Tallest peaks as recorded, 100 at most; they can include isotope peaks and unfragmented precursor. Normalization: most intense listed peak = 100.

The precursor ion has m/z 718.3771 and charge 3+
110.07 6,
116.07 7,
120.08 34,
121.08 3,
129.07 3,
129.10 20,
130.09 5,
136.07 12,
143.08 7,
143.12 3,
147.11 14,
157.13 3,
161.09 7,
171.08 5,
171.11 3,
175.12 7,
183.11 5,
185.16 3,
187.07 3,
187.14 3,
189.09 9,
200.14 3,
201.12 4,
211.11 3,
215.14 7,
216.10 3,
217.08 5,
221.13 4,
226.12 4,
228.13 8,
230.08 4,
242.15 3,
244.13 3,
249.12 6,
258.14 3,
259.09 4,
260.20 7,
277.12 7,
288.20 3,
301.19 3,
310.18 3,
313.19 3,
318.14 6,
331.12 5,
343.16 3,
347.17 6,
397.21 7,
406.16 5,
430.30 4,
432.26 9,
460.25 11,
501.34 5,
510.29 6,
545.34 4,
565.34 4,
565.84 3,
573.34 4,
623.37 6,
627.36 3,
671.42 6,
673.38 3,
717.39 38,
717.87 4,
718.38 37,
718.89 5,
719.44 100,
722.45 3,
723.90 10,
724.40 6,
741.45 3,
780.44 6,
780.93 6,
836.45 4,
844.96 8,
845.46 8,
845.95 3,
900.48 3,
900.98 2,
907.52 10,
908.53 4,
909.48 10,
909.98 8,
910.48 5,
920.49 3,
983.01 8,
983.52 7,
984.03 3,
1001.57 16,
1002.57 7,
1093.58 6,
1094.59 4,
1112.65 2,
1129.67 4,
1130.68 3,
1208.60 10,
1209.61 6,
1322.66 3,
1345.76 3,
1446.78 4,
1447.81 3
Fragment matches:
ion	m/z
imm F	120.08
imm F 13C	121.08
y(1)-H2O	129.10
y(1)-NH3	130.09
imm Y	136.07
y(1)	147.11
a(2)	161.09
b(2)-H2O	171.08
b(2)	189.09
y(2)-H2O	258.14
b(3)-H2O	318.14
internal-FEE	406.16
y(9)^2	565.34
y(9)^2 13C	565.84
internal-PYRPL	627.36
y(11)^2	673.38
y(12)^2	723.90
y(12)^2 13C	724.40
y(6)	741.45
y(13)^2	780.44
y(14)-NH3^2	836.45
y(14)^2	844.96
y(14)^2 13C	845.46
y(15)-H2O^2	900.48
y(15)-H2O^2 13C	900.98
y(15)^2	909.48
y(16)^2	983.01
y(8)	1001.57
y(8) 13C	1002.57
y(9)-NH3	1112.65
y(9)	1129.67
y(9) 13C	1130.68
y(11)	1345.76
y(12)	1446.78
Candidate sequences: {"STFEEITTDKPYRPLVEK": 0.99}
Mass error: +2.0 ppm
Intensity explained: 34%
Residues the ladder does not order: S1-T2, T8-D9, P11-Y12, R13-E17

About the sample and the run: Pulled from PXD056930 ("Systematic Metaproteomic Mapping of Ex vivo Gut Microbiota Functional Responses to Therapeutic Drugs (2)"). Sample conditions: organism: human gut metagenome; material: feces (ex vivo cultured gut microbiota). Proteins were cut into peptides with trypsin. MS/MS on Orbitrap Exploris 480, fragmentation by HCD.